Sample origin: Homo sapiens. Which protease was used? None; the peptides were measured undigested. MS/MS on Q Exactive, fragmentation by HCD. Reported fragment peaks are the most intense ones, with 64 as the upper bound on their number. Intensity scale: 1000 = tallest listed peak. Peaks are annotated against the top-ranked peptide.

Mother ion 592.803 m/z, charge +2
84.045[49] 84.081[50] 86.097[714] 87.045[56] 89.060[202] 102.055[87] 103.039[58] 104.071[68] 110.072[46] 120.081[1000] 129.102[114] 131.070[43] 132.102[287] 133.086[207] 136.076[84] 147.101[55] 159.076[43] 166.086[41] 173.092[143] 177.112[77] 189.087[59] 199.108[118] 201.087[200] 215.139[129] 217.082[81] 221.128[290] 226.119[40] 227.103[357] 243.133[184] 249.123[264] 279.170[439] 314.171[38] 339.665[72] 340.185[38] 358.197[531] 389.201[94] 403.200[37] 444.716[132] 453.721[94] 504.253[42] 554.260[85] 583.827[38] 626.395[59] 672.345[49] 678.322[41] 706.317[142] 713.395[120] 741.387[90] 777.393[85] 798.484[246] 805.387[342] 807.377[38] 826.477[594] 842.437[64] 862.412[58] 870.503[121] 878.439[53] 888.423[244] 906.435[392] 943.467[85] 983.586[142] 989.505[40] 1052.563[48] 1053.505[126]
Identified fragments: 132.102 -> y1 +L, 279.170 -> y2 +F, 217.082 -> b2 +SE, 706.317 -> b6, 805.387 -> b7 +V, 403.200 -> b7++, 906.435 -> b8 +T, 453.721 -> b8++, 1053.505 -> b9 +F, 741.387 -> b7-CH4SO, 842.437 -> b8-CH4SO, 888.423 -> b8-H2O, 444.716 -> b8-H2O++, 989.505 -> b9-CH4SO, 189.087 -> a2, 678.322 -> a6, 777.393 -> a7, 878.439 -> a8, 221.128 -> internal-TF-CO, 249.123 -> internal-TF, 84.045 -> imm. E-H2O, 86.097 -> imm. L/I, 102.055 -> imm. E, 120.081 -> imm. F
Candidate: SESRM[+15.9949]VVTFL
P(correct): 99%
PTMs: oxidation on M5; Formula: C51H85N13O17S; Calculated mass: 1183.5907 Da; Explained intensity: 52%; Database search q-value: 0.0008; Measured neutral mass: 1183.591 Da